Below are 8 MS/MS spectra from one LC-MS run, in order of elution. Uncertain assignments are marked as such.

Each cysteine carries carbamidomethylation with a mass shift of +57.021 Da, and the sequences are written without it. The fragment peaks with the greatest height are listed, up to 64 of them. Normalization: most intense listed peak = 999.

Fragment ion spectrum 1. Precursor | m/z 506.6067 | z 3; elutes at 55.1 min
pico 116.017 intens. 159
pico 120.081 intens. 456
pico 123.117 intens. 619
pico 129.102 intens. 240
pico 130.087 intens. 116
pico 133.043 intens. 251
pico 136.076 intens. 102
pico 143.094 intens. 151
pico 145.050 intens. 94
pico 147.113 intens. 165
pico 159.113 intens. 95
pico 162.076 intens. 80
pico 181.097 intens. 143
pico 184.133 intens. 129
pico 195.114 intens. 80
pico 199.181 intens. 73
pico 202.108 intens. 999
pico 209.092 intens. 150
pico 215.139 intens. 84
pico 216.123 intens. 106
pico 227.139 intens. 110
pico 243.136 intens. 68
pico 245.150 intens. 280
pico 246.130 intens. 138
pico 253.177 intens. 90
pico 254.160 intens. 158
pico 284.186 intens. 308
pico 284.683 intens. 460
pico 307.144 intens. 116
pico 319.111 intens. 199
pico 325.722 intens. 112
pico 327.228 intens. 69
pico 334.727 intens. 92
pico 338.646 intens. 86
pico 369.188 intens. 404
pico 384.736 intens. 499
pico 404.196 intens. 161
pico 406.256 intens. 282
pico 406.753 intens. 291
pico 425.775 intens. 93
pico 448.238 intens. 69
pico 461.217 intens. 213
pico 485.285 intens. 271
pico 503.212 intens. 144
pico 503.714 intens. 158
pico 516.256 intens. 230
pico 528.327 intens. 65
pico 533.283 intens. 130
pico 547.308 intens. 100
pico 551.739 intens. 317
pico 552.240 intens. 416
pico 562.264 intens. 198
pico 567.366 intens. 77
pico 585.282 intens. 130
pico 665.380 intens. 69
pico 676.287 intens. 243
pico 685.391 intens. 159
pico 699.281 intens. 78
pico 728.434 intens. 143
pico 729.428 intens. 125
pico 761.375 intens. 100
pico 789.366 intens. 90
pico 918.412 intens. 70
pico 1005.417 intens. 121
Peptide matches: not identified

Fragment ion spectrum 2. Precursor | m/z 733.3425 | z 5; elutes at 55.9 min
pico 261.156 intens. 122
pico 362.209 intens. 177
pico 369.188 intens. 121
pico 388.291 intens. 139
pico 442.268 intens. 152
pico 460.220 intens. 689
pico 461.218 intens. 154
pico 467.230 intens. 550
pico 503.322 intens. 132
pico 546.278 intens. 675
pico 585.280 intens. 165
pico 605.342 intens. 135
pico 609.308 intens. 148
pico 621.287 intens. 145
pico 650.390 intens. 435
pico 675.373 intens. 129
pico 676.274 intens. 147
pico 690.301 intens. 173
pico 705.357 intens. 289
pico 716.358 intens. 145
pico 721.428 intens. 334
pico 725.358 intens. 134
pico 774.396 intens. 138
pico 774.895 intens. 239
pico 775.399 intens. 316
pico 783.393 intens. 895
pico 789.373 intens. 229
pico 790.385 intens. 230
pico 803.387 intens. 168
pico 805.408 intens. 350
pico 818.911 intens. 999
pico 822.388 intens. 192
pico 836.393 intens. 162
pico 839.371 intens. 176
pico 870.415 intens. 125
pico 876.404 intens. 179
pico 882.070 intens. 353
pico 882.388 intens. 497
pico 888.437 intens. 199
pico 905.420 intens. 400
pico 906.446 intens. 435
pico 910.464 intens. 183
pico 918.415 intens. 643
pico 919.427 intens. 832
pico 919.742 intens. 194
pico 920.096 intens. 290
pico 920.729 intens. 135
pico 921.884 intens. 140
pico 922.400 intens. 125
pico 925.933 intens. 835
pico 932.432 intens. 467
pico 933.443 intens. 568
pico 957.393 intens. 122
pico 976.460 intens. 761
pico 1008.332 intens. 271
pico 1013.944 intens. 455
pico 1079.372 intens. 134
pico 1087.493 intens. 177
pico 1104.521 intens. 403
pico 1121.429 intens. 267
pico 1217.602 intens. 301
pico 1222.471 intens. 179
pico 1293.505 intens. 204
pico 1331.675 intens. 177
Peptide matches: unassigned

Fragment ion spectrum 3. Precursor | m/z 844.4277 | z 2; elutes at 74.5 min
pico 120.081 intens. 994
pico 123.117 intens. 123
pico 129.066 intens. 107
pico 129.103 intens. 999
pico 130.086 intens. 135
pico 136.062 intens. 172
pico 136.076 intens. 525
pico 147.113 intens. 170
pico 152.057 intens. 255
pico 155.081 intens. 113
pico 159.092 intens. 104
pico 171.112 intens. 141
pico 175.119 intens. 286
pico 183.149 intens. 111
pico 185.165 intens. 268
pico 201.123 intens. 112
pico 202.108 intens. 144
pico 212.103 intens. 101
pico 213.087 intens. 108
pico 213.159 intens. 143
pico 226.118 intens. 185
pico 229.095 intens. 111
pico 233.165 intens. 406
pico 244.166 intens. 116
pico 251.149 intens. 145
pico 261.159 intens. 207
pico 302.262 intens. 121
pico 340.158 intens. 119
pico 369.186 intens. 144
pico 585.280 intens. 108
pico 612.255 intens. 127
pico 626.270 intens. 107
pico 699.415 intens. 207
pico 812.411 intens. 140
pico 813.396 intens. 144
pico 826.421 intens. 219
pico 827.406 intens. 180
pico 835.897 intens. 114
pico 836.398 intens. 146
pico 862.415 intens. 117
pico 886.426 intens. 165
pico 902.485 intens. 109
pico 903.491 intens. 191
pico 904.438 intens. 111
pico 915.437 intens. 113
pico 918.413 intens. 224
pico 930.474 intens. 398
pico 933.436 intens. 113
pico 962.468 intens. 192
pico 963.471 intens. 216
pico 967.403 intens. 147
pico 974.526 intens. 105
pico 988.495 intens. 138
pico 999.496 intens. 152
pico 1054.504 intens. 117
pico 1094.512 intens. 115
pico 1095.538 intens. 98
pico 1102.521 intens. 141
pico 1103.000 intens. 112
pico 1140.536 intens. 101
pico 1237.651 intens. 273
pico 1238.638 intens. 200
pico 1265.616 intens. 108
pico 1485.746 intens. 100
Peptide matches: no peptide assigned

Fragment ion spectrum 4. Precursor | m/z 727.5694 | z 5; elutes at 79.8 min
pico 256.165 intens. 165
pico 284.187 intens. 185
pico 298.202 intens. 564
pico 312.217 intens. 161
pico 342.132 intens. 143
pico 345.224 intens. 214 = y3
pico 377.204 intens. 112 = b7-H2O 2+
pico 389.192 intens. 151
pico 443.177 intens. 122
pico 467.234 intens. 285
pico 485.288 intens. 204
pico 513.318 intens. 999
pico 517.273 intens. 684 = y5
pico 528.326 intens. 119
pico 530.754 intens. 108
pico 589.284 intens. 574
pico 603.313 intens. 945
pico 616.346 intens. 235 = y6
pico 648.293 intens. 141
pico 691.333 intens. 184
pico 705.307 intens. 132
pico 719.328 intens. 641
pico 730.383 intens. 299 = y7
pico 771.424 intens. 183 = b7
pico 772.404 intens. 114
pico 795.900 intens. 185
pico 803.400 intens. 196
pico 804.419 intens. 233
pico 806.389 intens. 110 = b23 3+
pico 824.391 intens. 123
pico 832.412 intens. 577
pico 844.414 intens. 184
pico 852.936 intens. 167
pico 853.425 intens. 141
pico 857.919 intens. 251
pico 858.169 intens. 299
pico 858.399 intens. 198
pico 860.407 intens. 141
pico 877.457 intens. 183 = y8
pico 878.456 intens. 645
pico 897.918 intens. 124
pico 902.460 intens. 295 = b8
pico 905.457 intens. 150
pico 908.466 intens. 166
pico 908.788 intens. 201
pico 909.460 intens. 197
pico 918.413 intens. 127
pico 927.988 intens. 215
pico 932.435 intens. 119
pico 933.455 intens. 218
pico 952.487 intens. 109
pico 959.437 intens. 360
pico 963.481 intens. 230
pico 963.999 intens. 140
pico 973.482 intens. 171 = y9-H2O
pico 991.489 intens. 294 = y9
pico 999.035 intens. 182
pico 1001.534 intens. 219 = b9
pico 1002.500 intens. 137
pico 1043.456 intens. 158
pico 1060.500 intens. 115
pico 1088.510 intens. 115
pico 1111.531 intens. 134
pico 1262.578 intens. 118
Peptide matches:
  VDDKTIVMVVDSGDDDRKSGAVNILNFNVGDGLR (good)

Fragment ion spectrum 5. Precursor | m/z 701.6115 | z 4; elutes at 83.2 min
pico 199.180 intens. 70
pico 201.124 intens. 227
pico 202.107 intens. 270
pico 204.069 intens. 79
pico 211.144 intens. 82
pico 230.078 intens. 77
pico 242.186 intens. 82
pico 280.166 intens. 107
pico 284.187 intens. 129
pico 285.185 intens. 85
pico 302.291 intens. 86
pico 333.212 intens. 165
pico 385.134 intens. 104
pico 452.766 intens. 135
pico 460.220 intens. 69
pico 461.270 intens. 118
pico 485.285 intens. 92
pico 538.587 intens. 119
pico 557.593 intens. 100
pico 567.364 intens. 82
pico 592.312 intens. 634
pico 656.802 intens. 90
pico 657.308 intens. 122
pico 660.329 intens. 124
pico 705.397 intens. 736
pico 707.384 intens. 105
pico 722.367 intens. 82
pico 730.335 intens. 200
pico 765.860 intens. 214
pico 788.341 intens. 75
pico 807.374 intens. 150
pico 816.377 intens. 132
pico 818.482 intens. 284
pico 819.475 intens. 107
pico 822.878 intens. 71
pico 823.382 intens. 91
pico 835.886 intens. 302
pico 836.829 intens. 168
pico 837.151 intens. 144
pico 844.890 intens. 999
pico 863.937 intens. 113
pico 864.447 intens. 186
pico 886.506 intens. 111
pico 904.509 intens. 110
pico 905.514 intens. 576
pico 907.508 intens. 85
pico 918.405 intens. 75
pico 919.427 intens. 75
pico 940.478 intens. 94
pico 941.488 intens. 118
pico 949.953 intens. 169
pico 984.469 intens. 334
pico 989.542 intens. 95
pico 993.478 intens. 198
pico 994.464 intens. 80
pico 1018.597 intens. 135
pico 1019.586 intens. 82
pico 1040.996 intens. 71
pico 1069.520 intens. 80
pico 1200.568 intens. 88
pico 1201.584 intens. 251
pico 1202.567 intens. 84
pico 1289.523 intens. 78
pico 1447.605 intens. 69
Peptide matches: none found

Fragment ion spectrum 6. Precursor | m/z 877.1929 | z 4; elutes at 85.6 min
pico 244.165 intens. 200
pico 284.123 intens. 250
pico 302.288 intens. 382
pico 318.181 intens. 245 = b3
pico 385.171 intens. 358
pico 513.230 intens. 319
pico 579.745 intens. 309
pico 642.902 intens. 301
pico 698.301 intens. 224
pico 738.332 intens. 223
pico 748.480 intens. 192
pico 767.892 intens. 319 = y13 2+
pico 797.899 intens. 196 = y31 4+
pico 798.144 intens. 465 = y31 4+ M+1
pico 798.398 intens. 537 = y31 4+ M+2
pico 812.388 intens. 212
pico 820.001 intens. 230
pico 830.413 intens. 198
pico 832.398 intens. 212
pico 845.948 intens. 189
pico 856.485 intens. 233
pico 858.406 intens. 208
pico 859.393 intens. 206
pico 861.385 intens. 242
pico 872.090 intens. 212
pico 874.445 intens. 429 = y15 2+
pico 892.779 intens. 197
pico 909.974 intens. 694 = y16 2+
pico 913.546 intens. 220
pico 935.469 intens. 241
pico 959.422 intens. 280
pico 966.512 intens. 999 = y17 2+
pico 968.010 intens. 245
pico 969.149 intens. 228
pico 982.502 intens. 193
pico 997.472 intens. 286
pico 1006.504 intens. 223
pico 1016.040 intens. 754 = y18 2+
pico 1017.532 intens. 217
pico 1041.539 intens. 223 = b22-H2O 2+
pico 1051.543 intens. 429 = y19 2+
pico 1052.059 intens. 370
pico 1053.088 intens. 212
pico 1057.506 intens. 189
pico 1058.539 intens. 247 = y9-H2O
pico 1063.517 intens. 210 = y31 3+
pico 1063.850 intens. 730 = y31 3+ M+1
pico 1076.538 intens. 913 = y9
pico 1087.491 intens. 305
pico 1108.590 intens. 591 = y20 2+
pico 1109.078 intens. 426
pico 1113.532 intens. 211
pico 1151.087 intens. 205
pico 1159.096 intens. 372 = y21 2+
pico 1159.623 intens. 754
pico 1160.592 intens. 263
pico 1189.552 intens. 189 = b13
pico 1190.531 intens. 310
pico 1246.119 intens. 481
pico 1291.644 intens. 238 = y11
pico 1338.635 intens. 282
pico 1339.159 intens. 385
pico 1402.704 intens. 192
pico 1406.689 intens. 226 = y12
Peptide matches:
  FGLPD[Methyl]ATGAGGACTNAVLANVKDSKPDSWMSLLK (good)

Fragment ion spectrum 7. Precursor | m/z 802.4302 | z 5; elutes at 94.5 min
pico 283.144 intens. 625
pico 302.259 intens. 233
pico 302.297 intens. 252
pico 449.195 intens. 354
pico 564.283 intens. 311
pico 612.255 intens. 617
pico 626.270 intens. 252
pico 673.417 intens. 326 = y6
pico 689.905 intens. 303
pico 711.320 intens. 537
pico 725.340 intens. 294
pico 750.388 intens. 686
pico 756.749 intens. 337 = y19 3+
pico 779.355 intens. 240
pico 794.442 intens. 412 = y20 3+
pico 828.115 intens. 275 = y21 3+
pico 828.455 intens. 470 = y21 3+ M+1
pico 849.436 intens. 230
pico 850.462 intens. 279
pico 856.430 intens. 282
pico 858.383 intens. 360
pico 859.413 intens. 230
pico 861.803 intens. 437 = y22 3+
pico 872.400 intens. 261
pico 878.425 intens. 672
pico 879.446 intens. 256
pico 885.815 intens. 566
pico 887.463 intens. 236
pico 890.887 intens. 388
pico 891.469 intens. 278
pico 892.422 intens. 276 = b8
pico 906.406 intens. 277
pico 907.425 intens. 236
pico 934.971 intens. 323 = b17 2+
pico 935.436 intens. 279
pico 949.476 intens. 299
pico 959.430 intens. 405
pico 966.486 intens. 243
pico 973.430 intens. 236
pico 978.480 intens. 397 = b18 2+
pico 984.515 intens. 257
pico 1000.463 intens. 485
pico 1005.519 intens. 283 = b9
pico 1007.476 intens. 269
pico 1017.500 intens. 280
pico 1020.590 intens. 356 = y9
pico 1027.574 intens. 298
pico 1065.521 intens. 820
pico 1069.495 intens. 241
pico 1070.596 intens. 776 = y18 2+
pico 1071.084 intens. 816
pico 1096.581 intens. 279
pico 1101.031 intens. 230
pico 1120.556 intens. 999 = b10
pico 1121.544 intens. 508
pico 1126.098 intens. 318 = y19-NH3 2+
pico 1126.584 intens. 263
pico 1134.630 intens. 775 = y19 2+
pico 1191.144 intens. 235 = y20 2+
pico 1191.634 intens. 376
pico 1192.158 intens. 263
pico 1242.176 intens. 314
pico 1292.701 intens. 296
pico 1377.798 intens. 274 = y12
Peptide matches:
  LTFTEKDGIDYAATTIQSNYERIPFLFTVKDLVAK (good)

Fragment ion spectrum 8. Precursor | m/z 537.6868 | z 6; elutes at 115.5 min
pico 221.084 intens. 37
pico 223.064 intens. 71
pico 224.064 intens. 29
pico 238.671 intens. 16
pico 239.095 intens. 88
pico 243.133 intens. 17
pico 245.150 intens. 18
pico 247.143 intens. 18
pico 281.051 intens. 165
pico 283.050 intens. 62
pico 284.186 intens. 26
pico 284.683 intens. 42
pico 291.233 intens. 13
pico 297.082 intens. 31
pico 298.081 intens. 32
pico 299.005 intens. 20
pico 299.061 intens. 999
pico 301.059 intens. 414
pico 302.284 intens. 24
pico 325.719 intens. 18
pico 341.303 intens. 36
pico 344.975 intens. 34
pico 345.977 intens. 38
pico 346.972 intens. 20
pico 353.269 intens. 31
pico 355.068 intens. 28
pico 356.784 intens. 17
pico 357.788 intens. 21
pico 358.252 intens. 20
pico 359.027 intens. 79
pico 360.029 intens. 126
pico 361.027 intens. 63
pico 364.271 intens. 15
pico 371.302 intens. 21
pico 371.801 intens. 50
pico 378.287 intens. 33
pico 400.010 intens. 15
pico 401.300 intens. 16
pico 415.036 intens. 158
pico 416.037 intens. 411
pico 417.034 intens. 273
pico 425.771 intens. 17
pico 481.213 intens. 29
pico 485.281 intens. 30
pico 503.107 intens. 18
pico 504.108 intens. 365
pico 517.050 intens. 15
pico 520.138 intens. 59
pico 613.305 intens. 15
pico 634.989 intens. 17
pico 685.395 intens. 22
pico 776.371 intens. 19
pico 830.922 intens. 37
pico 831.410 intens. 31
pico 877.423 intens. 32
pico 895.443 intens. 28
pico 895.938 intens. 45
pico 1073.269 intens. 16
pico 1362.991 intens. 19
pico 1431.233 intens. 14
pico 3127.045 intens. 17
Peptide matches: no confident match

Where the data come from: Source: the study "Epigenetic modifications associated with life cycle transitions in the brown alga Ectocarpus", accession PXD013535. Sample: Ectocarpus siliculosus. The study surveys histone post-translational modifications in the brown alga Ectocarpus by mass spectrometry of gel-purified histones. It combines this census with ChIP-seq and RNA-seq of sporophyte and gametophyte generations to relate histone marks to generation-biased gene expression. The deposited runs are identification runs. Experimental condition: strain: Ec32; material: histones from isolated nuclei; extract: acid-extracted histones, SDS-PAGE gel band, protease digest. For digestion, trypsin was used. Which instrument and fragmentation? Q Exactive HF-X and HCD.